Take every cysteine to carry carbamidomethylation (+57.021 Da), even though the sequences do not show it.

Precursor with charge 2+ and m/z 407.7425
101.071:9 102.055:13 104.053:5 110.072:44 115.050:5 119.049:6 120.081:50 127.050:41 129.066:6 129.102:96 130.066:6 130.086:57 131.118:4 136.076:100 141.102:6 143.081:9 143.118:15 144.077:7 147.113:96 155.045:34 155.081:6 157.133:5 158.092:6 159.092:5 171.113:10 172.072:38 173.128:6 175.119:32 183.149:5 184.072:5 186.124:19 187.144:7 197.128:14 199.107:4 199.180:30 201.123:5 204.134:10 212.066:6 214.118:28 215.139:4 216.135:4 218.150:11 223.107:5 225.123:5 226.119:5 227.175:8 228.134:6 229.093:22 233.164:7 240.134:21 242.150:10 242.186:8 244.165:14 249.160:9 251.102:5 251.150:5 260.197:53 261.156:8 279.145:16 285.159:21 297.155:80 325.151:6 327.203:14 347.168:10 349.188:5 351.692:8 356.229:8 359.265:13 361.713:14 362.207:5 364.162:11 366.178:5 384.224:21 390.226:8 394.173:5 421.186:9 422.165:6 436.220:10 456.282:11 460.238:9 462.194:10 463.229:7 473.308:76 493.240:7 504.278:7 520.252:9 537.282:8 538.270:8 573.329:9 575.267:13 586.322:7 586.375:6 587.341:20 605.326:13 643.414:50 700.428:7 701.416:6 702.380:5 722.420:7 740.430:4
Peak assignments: 129.102 -> y1-H2O, 130.086 -> y1-NH3, 144.077 -> a2, 147.113 -> y1, 155.045 -> b2-NH3, 172.072 -> b2, 212.066 -> b3-NH3, 229.093 -> b3, 242.186 -> y2-H2O, 260.197 -> y2, 325.151 -> b4-NH3, 327.203 -> internal-INV, 359.265 -> y3, 384.224 -> internal-GINV, 456.282 -> y4-NH3, 473.308 -> y4, 537.282 -> b6-H2O, 643.414 -> y6, 740.430 -> y7-NH3
Likeliest peptide: GNGINVLK
P(correct): 0.99
Other possibilities: n/a
Modified residues: none; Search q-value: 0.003; Stretches of unproven order: G1-N2

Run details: Sampled organism(s): Mus musculus. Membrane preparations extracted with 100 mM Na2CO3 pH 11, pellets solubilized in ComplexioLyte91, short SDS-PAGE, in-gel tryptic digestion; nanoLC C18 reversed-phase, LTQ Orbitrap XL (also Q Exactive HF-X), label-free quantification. Recorded for this sample: genotype: wild type; material: kidney; extract: integral membrane fraction (carbonate-extracted); time: adult. Protease: trypsin.